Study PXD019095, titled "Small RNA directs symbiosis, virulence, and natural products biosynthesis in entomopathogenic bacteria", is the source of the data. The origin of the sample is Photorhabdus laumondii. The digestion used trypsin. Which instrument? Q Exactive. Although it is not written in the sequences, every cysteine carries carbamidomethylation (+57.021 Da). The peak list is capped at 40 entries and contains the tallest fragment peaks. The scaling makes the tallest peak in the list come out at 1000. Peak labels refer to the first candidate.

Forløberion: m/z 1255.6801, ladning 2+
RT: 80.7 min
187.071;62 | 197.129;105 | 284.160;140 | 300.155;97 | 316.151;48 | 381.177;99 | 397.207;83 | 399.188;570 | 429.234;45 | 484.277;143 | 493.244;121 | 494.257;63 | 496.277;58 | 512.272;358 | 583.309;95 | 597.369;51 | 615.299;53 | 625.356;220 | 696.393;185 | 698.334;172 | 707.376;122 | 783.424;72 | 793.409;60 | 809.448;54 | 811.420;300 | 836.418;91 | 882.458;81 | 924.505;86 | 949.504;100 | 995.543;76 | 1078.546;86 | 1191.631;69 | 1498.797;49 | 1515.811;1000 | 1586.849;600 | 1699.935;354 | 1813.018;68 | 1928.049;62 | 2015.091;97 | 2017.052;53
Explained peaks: y4 493.24, y6 +TL 707.38, y7 +E 836.42, y8 +L 949.50, y9 +E 1078.55, y10 +L 1191.63, y13 +PNL 1515.81, y14 +A 1586.85, y15 +I 1699.94, y16 +I 1813.02, y17 +D 1928.05, y18 +S 2015.09, b2 +DA 187.07, b3 +L 300.16, b4 +P 397.21, b5 +V 496.28, b6 +S 583.31, b7 +D 698.33, b8 +I 811.42, b9 +I 924.51, b10 +A 995.54, y13-NH3 1498.80, b8-H2O 793.41, a8 783.42, internal PV 197.13, internal PVS 284.16, internal SDI 316.15, internal PVSD 399.19, internal SDII 429.23, internal PVSDI 512.27, internal PVSDII 625.36
Possible identities:
* DALPVSDIIAPNLLELETLSMQK | 0.99
Elemental formula: C111H188N26O37S
Monoisotopic mass: 2509.3349 Da
Intensity explained: 87%
Cleavages seen: 15 of 22
Taxon: Photorhabdus laumondii
Neutral mass: 2509.346 Da